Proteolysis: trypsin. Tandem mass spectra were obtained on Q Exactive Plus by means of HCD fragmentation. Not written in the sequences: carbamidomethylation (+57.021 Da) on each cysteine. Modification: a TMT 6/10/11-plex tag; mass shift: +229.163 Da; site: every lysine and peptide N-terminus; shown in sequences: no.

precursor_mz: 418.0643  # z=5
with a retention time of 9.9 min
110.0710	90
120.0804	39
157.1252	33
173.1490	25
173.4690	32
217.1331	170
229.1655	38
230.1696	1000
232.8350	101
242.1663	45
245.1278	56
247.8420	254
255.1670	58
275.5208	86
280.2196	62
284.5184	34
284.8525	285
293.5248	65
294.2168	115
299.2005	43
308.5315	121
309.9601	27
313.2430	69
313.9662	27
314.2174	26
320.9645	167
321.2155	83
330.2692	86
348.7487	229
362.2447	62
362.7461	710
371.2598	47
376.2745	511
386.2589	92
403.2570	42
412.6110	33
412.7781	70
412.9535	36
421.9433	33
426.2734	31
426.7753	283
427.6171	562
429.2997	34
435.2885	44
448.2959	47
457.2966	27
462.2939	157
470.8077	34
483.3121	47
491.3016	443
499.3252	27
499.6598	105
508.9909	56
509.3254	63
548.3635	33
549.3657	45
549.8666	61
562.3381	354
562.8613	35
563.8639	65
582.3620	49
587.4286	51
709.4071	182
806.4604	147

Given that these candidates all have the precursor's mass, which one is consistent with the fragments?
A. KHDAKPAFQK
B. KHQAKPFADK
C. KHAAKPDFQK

Option B.

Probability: 0.99
Annotated peaks: {"376.2745": "y1", "491.3016": "y2", "562.3381": "y3", "709.4071": "y4", "806.4604": "y5", "582.3620": "y6^2+", "587.4286": "b1", "294.2168": "b1^2+", "362.7461": "b2^2+", "242.1663": "b2^3+", "426.7753": "b3^2+", "284.8525": "b3^3+", "462.2939": "b4^2+", "308.5315": "b4^3+", "427.6171": "b5^3+", "508.9909": "b7^3+", "217.1331": "int. PF-28", "245.1278": "int. PF", "429.2997": "int. AK", "110.0710": "imm(H)", "120.0804": "imm(F)", "230.1696": "cleaved tag", "509.3254": "b7^3+ 13C"}